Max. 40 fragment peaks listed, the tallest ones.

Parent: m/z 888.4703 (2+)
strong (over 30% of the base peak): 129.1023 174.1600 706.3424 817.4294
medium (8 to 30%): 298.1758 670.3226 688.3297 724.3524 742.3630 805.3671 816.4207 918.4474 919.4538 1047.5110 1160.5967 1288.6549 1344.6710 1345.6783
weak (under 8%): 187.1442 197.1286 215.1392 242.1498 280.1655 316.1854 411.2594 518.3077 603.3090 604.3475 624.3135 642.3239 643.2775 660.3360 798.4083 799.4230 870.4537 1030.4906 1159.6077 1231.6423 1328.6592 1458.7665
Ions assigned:
mz,ion
603.3090,y5
805.3671,y7
918.4474,y8
1047.5110,y9
1160.5967,y10
1231.6423,y11
1288.6549,y12
1345.6783,y13
1458.7665,y14
215.1392,b2
316.1854,b3
129.1023,y1-H2O
1030.4906,y9-NH3
1328.6592,y13-NH3
197.1286,b2-H2O
298.1758,b3-H2O
411.2594,b4-H2O
187.1442,a2
242.1498,internal-GAL
919.4538,y8 iso1
First choice: LTTIGGALQ[Deamidated]ISDNDNLK as its M+2 isotope
Assignment confidence: 0.90
Calculated mass: 1772.9156 Da | Explained intensity: 46% | From protein: Receptor L-domain domain-containing protein (ECM33, G8B8N3) | Protein positions: 274-290 | Taxon: Candida parapsilosis

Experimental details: The origin of the sample is Lodderomyces parapsilosis CDC317. The study characterises extracellular vesicles released by biofilms of three non-albicans Candida species, including their size and protein cargo and their effects on macrophage-like cells and antifungal resistance. This dataset holds the proteome of EVs from a 48 h Candida parapsilosis biofilm grown in RPMI 1640. Sample conditions: strain: CDC 317 (ATCC MYA-4646); material: biofilm-derived extracellular vesicles; medium: RPMI 1640; time: 48 h biofilm; setting: biofilm in roller bottles, 37 °C. The protein sample was treated with trypsin for digestion. Instrument used: Q Exactive.